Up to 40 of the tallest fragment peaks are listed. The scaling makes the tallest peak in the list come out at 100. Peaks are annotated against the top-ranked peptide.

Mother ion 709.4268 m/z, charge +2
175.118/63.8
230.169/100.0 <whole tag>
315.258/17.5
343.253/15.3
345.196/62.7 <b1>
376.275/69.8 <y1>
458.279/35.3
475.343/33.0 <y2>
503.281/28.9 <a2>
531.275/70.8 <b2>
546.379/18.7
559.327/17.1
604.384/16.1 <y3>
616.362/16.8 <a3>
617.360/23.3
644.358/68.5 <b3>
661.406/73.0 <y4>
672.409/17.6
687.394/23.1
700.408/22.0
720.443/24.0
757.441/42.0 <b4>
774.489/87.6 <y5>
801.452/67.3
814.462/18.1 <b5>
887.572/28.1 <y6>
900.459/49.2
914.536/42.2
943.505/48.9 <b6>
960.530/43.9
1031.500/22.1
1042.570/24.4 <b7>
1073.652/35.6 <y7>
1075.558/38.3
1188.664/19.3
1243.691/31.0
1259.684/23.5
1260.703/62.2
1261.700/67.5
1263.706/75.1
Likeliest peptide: (+229.16)-DWILGEVK(+229.16), 99%
Modified residues: a TMT 6/10/11-plex tag on the N-terminus and a TMT 6/10/11-plex tag on K8
Elemental formula: C61[13C]8H110N12[15N]2O17
Mass error: +0.6 ppm
Matched intensity: 50%
Cleavages seen: 7 of 7
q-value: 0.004
Protein: NADH dehydrogenase [ubiquinone] flavoprotein 1, mitochondrial (NDUFV1, A0ABI7YUI9)
Residues: 74-81
Precursor neutral mass: 1416.839 Da
Order not shown by the fragments: none

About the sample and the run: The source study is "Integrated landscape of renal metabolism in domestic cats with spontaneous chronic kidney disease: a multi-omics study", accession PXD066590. Sampled organism(s): Felis catus. Experimental condition: material: kidney cortex. Digestion protease: trypsin. Mass spectrometer used: Orbitrap Fusion Lumos.